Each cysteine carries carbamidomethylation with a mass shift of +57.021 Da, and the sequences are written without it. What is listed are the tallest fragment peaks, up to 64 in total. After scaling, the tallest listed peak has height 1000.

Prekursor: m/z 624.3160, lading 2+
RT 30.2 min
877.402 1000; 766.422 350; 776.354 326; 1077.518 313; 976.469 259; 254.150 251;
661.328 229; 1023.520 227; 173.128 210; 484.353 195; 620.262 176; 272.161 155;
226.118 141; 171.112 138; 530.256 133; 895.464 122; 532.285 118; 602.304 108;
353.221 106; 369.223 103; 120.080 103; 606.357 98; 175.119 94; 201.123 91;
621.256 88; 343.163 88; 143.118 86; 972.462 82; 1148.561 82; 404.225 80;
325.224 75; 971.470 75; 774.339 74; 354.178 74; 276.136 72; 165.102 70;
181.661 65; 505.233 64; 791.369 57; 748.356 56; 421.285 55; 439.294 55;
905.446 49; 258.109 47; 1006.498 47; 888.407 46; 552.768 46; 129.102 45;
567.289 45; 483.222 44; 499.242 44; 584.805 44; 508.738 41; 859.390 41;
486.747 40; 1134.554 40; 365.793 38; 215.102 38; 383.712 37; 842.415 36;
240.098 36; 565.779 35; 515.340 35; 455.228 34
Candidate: VATVTDEQSAAR - high, 99%
Chemical formula: C50H86N16O21
Calculated monoisotopic mass: 1246.6153 Da
Bonds covered: 9 of 11
Measured neutral mass: 1246.617 Da
Residues the ladder does not order: S9-A11
Fragment matches: y1 (175.119); y4 (404.225); y5 (532.285); y6 (661.328); y7 (776.354); y8 (877.402); y9 (976.469); y10 (1077.518); y11 (1148.561); b2 (171.112); b3 (272.161); y8-18 (859.390); y10-18^2 (530.256); y11-18^2 (565.779); b3-18 (254.150); b4-18 (353.221); a2 (143.118); int TV-28 (173.128); int TV (201.123); int EQ-18 (240.098); int EQ (258.109)

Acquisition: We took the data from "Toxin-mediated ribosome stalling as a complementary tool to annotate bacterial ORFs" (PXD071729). Organism(s): Mycobacterium tuberculosis H37Rv. Digestion: trypsin. Spectra were acquired on Orbitrap Eclipse.